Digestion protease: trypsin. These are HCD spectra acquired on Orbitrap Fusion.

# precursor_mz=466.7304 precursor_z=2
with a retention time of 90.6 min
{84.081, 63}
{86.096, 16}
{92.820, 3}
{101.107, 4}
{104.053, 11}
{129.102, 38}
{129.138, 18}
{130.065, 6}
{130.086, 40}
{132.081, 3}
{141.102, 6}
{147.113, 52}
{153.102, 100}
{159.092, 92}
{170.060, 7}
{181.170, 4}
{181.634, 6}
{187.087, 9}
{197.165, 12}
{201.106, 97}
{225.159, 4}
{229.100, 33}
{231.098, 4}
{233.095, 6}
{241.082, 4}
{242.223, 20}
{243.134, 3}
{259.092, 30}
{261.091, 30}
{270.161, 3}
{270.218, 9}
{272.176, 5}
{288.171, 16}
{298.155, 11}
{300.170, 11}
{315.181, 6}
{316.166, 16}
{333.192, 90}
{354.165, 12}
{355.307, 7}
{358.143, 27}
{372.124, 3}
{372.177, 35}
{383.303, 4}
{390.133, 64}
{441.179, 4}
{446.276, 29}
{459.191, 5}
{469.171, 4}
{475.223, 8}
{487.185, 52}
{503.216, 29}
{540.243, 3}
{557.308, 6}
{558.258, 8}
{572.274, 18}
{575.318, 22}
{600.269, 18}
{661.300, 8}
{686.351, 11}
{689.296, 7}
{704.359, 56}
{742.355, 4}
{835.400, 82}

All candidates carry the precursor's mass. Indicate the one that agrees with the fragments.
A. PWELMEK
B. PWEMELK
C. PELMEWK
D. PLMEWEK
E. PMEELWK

Chosen: E (PMEELWK).

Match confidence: confident
Identified fragments: 84.081 is immonium K-NH3, 86.096 is immonium L/I, 101.107 is immonium K, 104.053 is immonium M, 129.102 is y1-H2O, 130.086 is y1-NH3, 147.113 is y1, 159.092 is immonium W, 201.106 is a2, 229.100 is b2, 231.098 is EE-CO internal, 233.095 is ME-CO internal, 241.082 is EE-H2O internal, 243.134 is EL internal, 259.092 is EE internal, 261.091 is ME internal, 272.176 is LW-CO internal, 300.170 is LW internal, 315.181 is y2-H2O, 316.166 is y2-NH3, 333.192 is y2, 354.165 is EEL-H2O internal, 358.143 is b3, 372.124 is MEE-H2O internal, 372.177 is EEL internal, 390.133 is MEE internal, 446.276 is y3, 459.191 is a4, 469.171 is b4-H2O, 487.185 is b4, 503.216 is MEEL internal, 557.308 is y4-H2O, 558.258 is EELW internal, 572.274 is a5, 575.318 is y4, 600.269 is b5, 686.351 is y5-H2O, 704.359 is y5, 835.400 is y6